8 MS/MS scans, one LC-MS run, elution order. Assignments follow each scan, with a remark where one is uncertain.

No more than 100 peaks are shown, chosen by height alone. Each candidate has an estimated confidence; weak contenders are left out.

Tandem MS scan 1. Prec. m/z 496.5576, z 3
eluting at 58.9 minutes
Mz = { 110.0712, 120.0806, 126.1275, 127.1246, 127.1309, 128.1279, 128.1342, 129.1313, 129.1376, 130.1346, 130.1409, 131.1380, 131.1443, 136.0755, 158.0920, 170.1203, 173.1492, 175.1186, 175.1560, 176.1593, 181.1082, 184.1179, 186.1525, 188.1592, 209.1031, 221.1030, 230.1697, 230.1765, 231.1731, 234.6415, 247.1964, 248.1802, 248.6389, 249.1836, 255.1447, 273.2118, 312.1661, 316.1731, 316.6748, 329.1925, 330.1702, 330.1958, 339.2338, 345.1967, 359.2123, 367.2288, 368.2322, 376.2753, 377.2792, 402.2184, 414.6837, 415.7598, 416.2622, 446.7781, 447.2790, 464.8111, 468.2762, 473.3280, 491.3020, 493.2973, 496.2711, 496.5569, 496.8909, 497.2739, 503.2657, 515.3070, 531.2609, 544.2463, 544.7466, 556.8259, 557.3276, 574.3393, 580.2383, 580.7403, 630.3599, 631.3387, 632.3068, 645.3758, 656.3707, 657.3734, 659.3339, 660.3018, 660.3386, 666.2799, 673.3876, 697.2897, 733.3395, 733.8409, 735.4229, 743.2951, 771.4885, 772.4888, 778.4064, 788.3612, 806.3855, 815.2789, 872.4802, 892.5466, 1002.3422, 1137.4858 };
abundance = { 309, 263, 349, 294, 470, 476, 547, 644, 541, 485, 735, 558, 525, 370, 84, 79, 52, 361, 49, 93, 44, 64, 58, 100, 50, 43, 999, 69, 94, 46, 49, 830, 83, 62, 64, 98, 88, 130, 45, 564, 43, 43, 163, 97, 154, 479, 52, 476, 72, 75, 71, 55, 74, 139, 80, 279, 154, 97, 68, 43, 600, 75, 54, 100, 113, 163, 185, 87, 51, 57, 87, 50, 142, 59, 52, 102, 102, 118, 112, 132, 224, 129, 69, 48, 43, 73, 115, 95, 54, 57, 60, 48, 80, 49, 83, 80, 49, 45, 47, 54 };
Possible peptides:
1) [TMT6plex]-DGEEAGAYDGPR with a sodium ion in place of a proton (+21.982 Da) (unlocalised) | 90%
Fragment matches: 126.1275 is reporter ion, 127.1246 is reporter ion, 127.1309 is reporter ion, 128.1279 is reporter ion, 128.1342 is reporter ion, 129.1313 is reporter ion, 129.1376 is reporter ion, 130.1346 is reporter ion, 130.1409 is reporter ion, 131.1380 is reporter ion, 131.1443 is reporter ion, 136.0755 is Imm-Y, 158.0920 is y1-NH3, 175.1186 is y1, 230.1697 is cleaved tag, 231.1731 is cleaved tag M+1, 255.1447 is y2-NH3, 312.1661 is y3-NH3, 329.1925 is y3, 330.1958 is y3 M+1, 345.1967 is b1, 402.2184 is b2, 414.6837 is y8++, 496.5569 is parent+++, 496.8909 is parent+++ M+1, 503.2657 is a3, 531.2609 is b3, 632.3068 is a4, 660.3018 is b4, 788.3612 is b6

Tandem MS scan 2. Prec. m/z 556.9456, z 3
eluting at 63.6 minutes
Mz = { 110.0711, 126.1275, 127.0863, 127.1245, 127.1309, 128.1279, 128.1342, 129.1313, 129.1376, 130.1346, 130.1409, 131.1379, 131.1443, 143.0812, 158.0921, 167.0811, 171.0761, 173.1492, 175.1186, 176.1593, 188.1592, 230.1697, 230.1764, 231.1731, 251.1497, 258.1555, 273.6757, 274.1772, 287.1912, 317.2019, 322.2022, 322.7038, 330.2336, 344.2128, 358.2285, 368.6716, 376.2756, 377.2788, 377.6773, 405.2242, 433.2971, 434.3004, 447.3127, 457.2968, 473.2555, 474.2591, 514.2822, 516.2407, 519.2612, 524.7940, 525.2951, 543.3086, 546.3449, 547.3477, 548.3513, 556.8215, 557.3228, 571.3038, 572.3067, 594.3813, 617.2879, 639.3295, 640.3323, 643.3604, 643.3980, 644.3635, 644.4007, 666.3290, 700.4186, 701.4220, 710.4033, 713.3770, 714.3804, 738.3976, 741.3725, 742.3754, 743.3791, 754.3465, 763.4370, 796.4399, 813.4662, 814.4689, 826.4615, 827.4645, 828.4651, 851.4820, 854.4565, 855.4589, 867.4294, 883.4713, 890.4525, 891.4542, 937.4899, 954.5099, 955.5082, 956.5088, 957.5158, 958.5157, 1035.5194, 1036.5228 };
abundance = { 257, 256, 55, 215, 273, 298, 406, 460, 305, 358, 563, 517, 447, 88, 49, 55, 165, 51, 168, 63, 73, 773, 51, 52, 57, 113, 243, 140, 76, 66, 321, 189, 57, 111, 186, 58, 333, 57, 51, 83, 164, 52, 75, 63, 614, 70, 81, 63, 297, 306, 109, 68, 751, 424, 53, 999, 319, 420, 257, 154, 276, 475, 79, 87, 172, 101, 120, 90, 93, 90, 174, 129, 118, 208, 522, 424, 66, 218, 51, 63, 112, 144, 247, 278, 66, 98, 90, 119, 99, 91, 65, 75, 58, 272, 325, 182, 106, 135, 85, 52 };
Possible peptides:
1) [TMT6plex]-QDPS[Dehydrated]VLHTEEM[Oxidation]R | 90%
Fragment matches: 110.0711 is Imm-H, 126.1275 is reporter ion, 127.1245 is reporter ion, 127.1309 is reporter ion, 128.1279 is reporter ion, 128.1342 is reporter ion, 129.1313 is reporter ion, 129.1376 is reporter ion, 130.1346 is reporter ion, 130.1409 is reporter ion, 131.1379 is reporter ion, 131.1443 is reporter ion, 158.0921 is y1-NH3, 175.1186 is y1, 230.1697 is cleaved tag, 231.1731 is cleaved tag M+1, 258.1555 is y2-CH4SO, 330.2336 is a1, 358.2285 is b1, 473.2555 is b2, 474.2591 is b2 M+1, 516.2407 is y4-CH4SO, 617.2879 is y5-CH4SO, 639.3295 is b4, 640.3323 is b4 M+1, 710.4033 is a5, 738.3976 is b5, 754.3465 is y6-CH4SO, 851.4820 is b6, 867.4294 is y7-CH4SO, 1035.5194 is y9-CH4SO, 1036.5228 is y9-CH4SO M+1

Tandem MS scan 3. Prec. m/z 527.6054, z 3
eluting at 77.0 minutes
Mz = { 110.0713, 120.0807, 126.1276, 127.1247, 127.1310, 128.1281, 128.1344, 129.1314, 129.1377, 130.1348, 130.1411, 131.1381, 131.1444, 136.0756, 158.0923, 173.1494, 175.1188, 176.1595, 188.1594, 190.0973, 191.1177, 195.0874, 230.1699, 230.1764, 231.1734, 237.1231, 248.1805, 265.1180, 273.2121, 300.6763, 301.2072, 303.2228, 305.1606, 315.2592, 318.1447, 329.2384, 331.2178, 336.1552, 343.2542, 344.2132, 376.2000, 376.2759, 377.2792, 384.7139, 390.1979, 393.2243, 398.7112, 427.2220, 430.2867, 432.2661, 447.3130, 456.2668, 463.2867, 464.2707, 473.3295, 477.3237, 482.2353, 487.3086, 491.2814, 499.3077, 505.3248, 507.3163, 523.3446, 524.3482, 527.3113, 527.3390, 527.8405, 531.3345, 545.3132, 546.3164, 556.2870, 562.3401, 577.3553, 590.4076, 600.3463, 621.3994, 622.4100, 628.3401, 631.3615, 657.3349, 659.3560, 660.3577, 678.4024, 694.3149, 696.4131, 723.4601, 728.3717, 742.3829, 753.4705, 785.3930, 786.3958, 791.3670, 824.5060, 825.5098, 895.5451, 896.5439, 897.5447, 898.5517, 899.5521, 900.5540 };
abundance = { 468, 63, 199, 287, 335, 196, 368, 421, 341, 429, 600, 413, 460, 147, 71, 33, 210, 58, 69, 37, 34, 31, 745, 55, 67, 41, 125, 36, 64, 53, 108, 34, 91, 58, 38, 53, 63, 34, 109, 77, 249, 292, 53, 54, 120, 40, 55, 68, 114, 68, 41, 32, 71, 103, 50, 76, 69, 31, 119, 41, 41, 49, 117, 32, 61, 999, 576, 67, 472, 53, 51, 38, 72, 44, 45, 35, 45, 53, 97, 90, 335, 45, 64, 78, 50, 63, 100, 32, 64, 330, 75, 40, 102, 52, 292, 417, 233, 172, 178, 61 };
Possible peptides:
1) [TMT6plex]-LSDNHGATYAFR | 99%
Fragment matches: 110.0713 is Imm-H, 120.0807 is Imm-F, 126.1276 is reporter ion, 127.1247 is reporter ion, 127.1310 is reporter ion, 128.1281 is reporter ion, 128.1344 is reporter ion, 129.1314 is reporter ion, 129.1377 is reporter ion, 130.1348 is reporter ion, 130.1411 is reporter ion, 131.1381 is reporter ion, 131.1444 is reporter ion, 136.0756 is Imm-Y, 158.0923 is y1-NH3, 175.1188 is y1, 230.1699 is cleaved tag, 231.1734 is cleaved tag M+1, 305.1606 is y2-NH3, 315.2592 is a1, 318.1447 is internal-ATY-H2O, 336.1552 is internal-ATY, 343.2542 is b1, 376.2000 is y3-NH3, 390.1979 is b5-NH3++, 393.2243 is y3, 398.7112 is b5++, 427.2220 is b6++, 430.2867 is b2, 545.3132 is b3, 546.3164 is b3 M+1, 556.2870 is y4, 631.3615 is a4, 657.3349 is y5, 659.3560 is b4, 660.3577 is b4 M+1, 728.3717 is y6, 785.3930 is y7, 786.3958 is y7 M+1

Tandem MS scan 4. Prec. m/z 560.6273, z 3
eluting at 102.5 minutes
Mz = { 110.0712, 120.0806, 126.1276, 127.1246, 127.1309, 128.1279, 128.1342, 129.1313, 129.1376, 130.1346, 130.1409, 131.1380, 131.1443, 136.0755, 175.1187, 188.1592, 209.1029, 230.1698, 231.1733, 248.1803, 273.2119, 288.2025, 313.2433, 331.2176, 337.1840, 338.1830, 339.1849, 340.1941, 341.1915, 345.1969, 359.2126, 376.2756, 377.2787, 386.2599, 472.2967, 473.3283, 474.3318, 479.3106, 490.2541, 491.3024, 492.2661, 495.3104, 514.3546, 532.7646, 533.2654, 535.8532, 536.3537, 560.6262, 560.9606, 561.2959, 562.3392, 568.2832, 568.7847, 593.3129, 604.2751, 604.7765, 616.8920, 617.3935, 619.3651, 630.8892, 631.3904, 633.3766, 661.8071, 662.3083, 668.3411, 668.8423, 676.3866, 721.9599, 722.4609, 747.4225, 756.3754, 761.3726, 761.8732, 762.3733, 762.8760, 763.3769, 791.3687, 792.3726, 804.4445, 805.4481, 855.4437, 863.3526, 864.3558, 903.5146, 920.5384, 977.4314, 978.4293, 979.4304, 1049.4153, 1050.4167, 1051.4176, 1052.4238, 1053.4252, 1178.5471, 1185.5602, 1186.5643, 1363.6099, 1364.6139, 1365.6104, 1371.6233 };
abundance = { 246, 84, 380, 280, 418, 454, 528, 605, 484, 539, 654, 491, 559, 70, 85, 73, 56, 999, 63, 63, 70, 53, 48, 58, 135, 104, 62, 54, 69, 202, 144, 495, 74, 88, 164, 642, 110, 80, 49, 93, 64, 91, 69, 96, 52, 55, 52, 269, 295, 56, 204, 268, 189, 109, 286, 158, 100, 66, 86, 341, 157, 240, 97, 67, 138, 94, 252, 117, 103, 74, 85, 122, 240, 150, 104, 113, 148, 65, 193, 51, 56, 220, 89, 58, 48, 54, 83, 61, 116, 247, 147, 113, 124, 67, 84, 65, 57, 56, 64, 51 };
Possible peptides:
1) [TMT6plex]-DFTYVSQDPK[TMT6plex] with a sodium ion in place of a proton (+21.982 Da) (unlocalised) | 90%
Fragment matches: 120.0806 is Imm-F, 126.1276 is reporter ion, 127.1246 is reporter ion, 127.1309 is reporter ion, 128.1279 is reporter ion, 128.1342 is reporter ion, 129.1313 is reporter ion, 129.1376 is reporter ion, 130.1346 is reporter ion, 130.1409 is reporter ion, 131.1380 is reporter ion, 131.1443 is reporter ion, 136.0755 is Imm-Y, 230.1698 is cleaved tag, 231.1733 is cleaved tag M+1, 345.1969 is b1, 376.2756 is y1, 377.2787 is y1 M+1, 473.3283 is y2, 474.3318 is y2 M+1, 492.2661 is b2, 560.6262 is parent+++, 560.9606 is parent+++ M+1, 561.2959 is parent+++ M+2, 593.3129 is b3, 668.3411 is y9++, 668.8423 is y9++ M+1, 756.3754 is b4, 855.4437 is b5

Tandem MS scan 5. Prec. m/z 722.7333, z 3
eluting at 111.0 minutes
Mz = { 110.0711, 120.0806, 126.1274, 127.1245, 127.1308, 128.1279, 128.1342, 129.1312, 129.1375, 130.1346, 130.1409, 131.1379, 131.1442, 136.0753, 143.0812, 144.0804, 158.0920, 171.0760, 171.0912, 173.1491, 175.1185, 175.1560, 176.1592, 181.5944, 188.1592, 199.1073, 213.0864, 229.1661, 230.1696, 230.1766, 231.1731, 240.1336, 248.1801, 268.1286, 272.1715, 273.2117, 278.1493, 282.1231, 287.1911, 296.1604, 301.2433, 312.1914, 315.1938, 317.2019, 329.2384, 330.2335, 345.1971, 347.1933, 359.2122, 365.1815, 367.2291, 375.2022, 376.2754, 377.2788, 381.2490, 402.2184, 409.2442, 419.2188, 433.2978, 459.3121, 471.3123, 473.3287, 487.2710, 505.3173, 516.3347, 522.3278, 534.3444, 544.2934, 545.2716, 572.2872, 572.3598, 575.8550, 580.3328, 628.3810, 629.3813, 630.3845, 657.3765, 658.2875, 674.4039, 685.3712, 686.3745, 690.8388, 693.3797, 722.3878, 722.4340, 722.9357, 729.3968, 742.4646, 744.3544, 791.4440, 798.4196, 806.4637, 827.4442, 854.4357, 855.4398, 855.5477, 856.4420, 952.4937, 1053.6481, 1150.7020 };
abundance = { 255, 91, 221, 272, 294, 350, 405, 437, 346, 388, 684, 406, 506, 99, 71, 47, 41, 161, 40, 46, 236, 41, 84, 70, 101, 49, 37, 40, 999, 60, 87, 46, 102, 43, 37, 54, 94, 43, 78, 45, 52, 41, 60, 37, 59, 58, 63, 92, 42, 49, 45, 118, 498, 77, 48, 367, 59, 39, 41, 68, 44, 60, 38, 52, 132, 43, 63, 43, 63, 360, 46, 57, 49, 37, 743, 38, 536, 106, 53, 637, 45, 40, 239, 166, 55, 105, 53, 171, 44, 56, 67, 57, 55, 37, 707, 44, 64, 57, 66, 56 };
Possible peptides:
1) [TMT6plex]-GDP[Oxidation]GLP[Oxidation]GPPPTILP[Oxidation]GM[Oxidation]K[TMT6plex] | 75%
2) other | 25%
Fragment matches: 126.1274 is reporter ion, 127.1245 is reporter ion, 127.1308 is reporter ion, 128.1279 is reporter ion, 128.1342 is reporter ion, 129.1312 is reporter ion, 129.1375 is reporter ion, 130.1346 is reporter ion, 130.1409 is reporter ion, 131.1379 is reporter ion, 131.1442 is reporter ion, 230.1696 is cleaved tag, 231.1731 is cleaved tag M+1, 268.1286 is internal-P[Oxidation]GP, 278.1493 is internal-PPT-H2O, 287.1911 is b1, 296.1604 is internal-PPT, 312.1914 is internal-PTI, 315.1938 is y4-CH4SO++, 347.1933 is y4++, 365.1815 is internal-P[Oxidation]GPP, 376.2754 is y1, 377.2788 is y1 M+1, 402.2184 is b2, 409.2442 is internal-PPTI, 459.3121 is y2-CH4SO, 487.2710 is a3, 516.3347 is y3-CH4SO, 522.3278 is internal-PPTIL, 544.2934 is a4, 572.2872 is b4, 580.3328 is y3, 629.3813 is y4-CH4SO, 630.3845 is y4-CH4SO M+1, 657.3765 is a5, 685.3712 is b5, 686.3745 is b5 M+1, 693.3797 is y4, 742.4646 is y5-CH4SO, 798.4196 is b6, 806.4637 is y5, 827.4442 is a7, 855.4398 is b7, 855.5477 is y6-CH4SO, 856.4420 is b7 M+1, 952.4937 is b8, 1053.6481 is y8-CH4SO, 1150.7020 is y9-CH4SO

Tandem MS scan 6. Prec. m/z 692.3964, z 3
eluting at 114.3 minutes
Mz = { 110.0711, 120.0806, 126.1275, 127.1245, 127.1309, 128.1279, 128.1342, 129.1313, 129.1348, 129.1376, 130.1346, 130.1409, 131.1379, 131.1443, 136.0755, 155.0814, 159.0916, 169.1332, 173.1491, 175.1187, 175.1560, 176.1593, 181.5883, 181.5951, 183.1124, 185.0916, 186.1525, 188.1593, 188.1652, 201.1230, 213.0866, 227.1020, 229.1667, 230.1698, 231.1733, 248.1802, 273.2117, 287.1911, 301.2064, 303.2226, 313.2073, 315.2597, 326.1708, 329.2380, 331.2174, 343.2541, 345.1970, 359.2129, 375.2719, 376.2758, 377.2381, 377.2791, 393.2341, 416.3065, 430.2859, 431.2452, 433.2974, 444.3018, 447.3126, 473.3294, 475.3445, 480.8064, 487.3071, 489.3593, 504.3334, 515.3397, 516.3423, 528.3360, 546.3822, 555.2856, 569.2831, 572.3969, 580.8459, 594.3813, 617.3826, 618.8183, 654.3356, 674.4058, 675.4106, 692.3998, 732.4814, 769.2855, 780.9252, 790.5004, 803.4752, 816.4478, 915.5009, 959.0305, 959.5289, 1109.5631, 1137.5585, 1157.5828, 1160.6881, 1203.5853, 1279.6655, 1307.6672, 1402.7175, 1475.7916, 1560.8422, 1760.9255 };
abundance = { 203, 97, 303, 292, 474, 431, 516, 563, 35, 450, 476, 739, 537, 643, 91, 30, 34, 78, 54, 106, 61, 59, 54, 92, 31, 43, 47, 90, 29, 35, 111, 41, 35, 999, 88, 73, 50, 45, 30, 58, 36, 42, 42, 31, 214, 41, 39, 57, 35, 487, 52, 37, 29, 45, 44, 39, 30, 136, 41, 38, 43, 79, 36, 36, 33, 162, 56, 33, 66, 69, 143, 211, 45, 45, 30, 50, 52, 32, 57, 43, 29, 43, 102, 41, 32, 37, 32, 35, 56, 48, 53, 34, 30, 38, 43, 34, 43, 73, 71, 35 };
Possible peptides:
1) [TMT6plex]-TLAPSSEAEVAPVPVK[TMT6plex] plus a sodium ion in place of a proton (+21.982 Da), site not determined | 90%
Fragment matches: 126.1275 is reporter ion, 127.1245 is reporter ion, 127.1309 is reporter ion, 128.1279 is reporter ion, 128.1342 is reporter ion, 129.1313 is reporter ion, 129.1348 is reporter ion, 129.1376 is reporter ion, 130.1346 is reporter ion, 130.1409 is reporter ion, 131.1379 is reporter ion, 131.1443 is reporter ion, 230.1698 is cleaved tag, 231.1733 is cleaved tag M+1, 303.2226 is a1, 331.2174 is b1, 376.2758 is y1, 377.2791 is y1 M+1, 416.3065 is a2, 444.3018 is b2, 475.3445 is y2, 515.3397 is b3, 516.3423 is b3 M+1, 572.3969 is y3, 580.8459 is y9++, 594.3813 is b4-H2O, 692.3998 is parent+++, 780.9252 is y13++, 816.4478 is y14++, 915.5009 is b7, 1109.5631 is a9, 1137.5585 is b9, 1160.6881 is y9, 1279.6655 is a11, 1307.6672 is b11, 1560.8422 is y13

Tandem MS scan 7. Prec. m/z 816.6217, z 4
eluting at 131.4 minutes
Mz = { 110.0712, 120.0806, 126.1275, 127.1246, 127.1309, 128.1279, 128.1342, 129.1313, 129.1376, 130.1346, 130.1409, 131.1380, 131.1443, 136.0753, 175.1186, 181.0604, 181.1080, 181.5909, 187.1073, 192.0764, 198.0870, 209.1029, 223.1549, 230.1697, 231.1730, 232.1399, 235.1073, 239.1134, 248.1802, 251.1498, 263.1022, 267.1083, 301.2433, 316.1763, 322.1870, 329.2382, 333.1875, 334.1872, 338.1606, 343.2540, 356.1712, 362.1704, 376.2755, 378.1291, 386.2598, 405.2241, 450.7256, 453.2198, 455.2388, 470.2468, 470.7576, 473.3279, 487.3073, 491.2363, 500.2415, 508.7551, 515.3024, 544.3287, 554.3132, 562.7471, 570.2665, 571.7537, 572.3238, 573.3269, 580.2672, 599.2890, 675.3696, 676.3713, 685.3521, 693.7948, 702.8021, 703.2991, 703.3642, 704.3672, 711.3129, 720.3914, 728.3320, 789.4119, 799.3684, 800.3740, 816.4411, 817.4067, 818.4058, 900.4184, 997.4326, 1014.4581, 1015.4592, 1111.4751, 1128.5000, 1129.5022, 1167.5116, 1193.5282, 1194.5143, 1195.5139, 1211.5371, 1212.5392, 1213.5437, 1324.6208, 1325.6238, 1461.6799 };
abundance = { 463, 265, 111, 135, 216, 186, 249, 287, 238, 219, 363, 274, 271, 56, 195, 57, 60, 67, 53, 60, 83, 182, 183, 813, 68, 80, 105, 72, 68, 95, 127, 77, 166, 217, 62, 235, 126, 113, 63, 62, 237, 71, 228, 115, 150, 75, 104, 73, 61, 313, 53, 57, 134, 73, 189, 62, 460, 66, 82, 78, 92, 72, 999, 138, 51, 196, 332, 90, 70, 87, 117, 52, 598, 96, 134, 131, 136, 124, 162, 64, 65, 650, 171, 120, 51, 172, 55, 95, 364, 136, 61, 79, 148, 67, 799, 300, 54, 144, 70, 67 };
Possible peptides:
1) [TMT6plex]-VGEGMNM[Oxidation]GSDFDVFAHIT[Dehydrated]NNTAEEHTGR | 90%
Fragment matches: 110.0712 is Imm-H, 120.0806 is Imm-F, 126.1275 is reporter ion, 127.1246 is reporter ion, 127.1309 is reporter ion, 128.1279 is reporter ion, 128.1342 is reporter ion, 129.1313 is reporter ion, 129.1376 is reporter ion, 130.1346 is reporter ion, 130.1409 is reporter ion, 131.1380 is reporter ion, 131.1443 is reporter ion, 175.1186 is y1, 181.1080 is internal-AH-CO, 198.0870 is internal-T[Dehydrated]N, 209.1029 is internal-AH, 223.1549 is internal-HI-CO, 230.1697 is cleaved tag, 231.1730 is cleaved tag M+1, 232.1399 is y2, 235.1073 is internal-DF-CO, 239.1134 is internal-HT, 251.1498 is internal-HI, 263.1022 is internal-DF, 267.1083 is internal-EH, 301.2433 is a1, 316.1763 is internal-HIT[Dehydrated]-H2O, 322.1870 is internal-AHI, 329.2382 is b1, 333.1875 is y3, 334.1872 is internal-HIT[Dehydrated], 356.1712 is internal-FAH, 362.1704 is internal-FDV, 378.1291 is internal-DFD, 386.2598 is b2, 405.2241 is internal-AHIT[Dehydrated], 453.2198 is y4-NH3, 455.2388 is internal-VFAH, 470.2468 is y4, 487.3073 is a3, 515.3024 is b3, 544.3287 is a4, 554.3132 is b4-H2O, 572.3238 is b4, 573.3269 is b4 M+1, 599.2890 is y5, 675.3696 is a5, 676.3713 is a5 M+1, 685.3521 is b5-H2O, 703.3642 is b5, 704.3672 is b5 M+1, 728.3320 is y6, 799.3684 is y7, 800.3740 is y7 M+1, 900.4184 is y8, 997.4326 is y9-NH3, 1014.4581 is y9, 1015.4592 is y9 M+1, 1111.4751 is y10-NH3, 1128.5000 is y10, 1129.5022 is y10 M+1, 1193.5282 is y11-H2O, 1194.5143 is y11-NH3, 1195.5139 is y11-NH3 M+1, 1211.5371 is y11, 1212.5392 is y11 M+1, 1213.5437 is y11 M+2, 1324.6208 is y12, 1325.6238 is y12 M+1, 1461.6799 is y13

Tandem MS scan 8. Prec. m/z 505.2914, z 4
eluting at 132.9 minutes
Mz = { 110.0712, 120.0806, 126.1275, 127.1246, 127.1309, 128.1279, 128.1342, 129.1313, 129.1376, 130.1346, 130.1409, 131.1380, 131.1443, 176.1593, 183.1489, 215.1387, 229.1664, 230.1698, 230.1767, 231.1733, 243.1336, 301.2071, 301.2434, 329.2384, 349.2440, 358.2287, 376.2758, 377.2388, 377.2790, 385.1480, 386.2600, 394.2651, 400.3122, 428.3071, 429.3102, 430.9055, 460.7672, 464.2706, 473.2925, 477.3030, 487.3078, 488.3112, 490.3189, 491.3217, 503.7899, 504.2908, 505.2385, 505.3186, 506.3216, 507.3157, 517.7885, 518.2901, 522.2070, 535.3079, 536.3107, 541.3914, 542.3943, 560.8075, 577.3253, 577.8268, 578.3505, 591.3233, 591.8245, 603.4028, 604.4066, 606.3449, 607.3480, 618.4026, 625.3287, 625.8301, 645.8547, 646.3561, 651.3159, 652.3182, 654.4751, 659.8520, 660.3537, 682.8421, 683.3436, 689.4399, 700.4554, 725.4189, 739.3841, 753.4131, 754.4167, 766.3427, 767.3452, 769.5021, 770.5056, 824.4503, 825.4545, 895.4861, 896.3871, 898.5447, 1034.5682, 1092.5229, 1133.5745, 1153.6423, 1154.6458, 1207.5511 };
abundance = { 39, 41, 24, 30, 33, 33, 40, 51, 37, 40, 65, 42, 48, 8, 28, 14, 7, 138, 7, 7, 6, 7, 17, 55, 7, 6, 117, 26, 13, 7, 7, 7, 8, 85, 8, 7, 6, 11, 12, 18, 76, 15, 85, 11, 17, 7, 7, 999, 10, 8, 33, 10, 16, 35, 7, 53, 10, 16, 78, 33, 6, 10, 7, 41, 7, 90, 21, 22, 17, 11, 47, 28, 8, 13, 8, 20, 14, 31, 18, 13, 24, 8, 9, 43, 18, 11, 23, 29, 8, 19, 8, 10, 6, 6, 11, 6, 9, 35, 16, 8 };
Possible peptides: none found

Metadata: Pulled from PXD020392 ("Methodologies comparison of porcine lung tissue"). The sample originates from Sus scrofa domesticus. The sample: material: lung tissue; tmt mix: control and hydrogen sulfide inhalation lung samples; fraction: fraction 4. The proteins were cleaved with trypsin. Recorded with HCD fragmentation (instrument: Orbitrap Fusion Lumos).